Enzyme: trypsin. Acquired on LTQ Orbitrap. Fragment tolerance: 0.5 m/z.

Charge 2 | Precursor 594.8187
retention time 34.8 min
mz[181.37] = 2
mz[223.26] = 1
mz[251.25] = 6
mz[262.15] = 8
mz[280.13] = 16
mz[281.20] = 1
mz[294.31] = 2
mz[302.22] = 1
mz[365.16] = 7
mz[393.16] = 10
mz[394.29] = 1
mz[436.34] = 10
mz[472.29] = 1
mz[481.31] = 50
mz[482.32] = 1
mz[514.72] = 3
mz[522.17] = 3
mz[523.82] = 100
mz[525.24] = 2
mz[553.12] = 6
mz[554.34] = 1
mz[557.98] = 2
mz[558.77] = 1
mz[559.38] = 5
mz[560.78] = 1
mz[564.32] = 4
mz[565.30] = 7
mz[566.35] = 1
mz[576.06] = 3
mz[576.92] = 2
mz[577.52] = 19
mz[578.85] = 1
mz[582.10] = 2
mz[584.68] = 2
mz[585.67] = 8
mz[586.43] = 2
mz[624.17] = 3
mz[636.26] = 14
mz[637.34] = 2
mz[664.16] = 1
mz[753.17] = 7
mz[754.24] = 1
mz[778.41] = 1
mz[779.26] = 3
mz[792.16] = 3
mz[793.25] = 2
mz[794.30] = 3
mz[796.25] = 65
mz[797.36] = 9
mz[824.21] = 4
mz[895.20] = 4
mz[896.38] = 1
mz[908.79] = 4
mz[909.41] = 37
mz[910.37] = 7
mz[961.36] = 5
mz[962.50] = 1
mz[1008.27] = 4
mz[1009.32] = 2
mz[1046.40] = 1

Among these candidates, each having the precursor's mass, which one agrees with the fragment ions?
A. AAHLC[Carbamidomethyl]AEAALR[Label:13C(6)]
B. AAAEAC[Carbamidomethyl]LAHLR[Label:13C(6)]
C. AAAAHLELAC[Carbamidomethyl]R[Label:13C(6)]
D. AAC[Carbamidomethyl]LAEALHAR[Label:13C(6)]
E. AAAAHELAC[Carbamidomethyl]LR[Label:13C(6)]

(A)

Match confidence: 0.99
Explained peaks:
436.34 → y4
565.30 → y5 +E
636.26 → y6 +A
796.25 → y7 +C[Carbamidomethyl]
909.41 → y8 +L
523.82 → y9²⁺ +H
559.38 → y10²⁺ +A
280.13 → b3 +AAH
393.16 → b4 +L
553.12 → b5 +C[Carbamidomethyl]
624.17 → b6 +A
753.17 → b7 +E
824.21 → b8 +A
895.20 → b9 +A
1008.27 → b10 +L
779.26 → y7-NH3
262.15 → b3-H2O
585.67 → p-H2O²⁺
394.29 → b4+i
566.35 → y5+i
637.34 → y6+i
754.24 → b7+i
797.36 → y7+i
896.38 → b9+i
910.37 → y8+i
1009.32 → b10+i